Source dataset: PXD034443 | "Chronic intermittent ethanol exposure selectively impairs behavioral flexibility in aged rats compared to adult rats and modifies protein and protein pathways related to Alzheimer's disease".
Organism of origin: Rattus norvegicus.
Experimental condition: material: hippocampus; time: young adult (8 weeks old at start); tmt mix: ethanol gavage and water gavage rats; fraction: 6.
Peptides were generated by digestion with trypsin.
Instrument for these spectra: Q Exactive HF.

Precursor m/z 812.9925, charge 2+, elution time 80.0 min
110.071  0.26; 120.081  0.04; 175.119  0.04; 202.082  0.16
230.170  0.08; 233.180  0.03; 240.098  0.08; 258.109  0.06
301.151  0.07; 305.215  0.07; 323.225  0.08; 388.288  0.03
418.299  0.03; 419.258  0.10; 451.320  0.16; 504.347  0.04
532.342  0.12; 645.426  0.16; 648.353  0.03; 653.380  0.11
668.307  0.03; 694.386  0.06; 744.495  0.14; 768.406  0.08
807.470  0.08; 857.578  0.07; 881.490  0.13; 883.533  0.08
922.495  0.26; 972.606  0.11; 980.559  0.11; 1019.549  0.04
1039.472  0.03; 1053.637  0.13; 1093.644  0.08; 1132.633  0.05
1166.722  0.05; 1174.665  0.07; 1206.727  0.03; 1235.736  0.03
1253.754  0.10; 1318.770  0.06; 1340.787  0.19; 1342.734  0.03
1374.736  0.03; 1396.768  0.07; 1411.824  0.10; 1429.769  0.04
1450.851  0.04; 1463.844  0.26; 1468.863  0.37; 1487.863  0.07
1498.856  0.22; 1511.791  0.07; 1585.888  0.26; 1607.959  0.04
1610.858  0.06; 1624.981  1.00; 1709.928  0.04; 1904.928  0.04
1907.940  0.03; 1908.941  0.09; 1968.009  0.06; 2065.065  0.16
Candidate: (tmtpro)-NIIVLDSDK(tmtpro)
Est. probability: 99%
Modified residues: a TMTpro tag on the N-terminus and a TMTpro tag on K9; Monoisotopic mass: 1623.9693 Da; Precursor mass error: +0.7 ppm; Share of listed intensity explained: 38%; Cleavages seen: 7 of 8; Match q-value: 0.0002; Measured neutral mass: 1623.970 Da; Order not shown by the fragments: S7-D8
Labelled peaks:
- tag ion, 305.215
- b1, 419.258
- y1, 451.320
- a2, 504.347
- b2, 532.342
- b3, 645.426
- y3, 653.380
- b4, 744.495
- y4, 768.406
- b5, 857.578
- y5, 881.490
- b6, 972.606
- y6, 980.559
- y7, 1093.644
- b8, 1174.665
- y8, 1206.727
- precursor, 1624.981